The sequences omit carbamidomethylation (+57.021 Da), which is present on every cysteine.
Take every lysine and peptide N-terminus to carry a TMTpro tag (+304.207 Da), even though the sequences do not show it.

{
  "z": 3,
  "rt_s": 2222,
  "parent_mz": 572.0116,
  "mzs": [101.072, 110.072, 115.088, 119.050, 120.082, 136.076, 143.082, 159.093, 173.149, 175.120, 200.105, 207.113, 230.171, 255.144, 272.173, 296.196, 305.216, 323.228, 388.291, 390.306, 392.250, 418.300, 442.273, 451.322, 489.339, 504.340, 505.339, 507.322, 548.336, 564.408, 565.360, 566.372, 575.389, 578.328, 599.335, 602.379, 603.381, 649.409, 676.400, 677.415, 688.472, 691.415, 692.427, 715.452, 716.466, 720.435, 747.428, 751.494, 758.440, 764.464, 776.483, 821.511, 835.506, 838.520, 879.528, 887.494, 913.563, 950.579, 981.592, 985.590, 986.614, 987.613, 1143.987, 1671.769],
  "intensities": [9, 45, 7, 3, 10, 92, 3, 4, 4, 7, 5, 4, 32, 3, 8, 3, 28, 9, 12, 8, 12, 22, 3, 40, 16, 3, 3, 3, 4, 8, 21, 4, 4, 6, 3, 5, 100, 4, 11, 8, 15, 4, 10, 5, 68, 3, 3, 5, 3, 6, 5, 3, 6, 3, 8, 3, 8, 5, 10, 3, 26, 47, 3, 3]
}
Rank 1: LANIYAAQNK 99%
Molecular formula: C65[13C]14H130N16[15N]4O21 | Theoretical neutral mass: 1713.0070 Da | Mass error: +3.5 ppm | Share of listed intensity explained: 58% | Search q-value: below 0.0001 | Taxon: Mus musculus
Labelled peaks: imm. Q at 101.072 | AA-CO internal at 115.088 | imm. Y at 136.076 | AA internal at 143.082 | AQ internal at 200.105 | intact tag at 305.216 | a1 at 390.306 | b1 at 418.300 | y1 at 451.322 | b2 at 489.339 | y2-NH3 at 548.336 | y2 at 565.360 | a3 at 575.389 | b3 at 603.381 | y3-NH3 at 676.400 | a4 at 688.472 | b4 at 716.466 | y4-NH3 at 747.428 | y4 at 764.464 | y5 at 835.506 | b5 at 879.528 | b6 at 950.579

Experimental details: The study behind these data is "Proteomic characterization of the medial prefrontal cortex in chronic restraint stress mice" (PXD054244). Origin (species): Mus musculus. Recorded for this sample: material: medial prefrontal cortex. Digestion was done with trypsin. Instrument used: Orbitrap Fusion Lumos.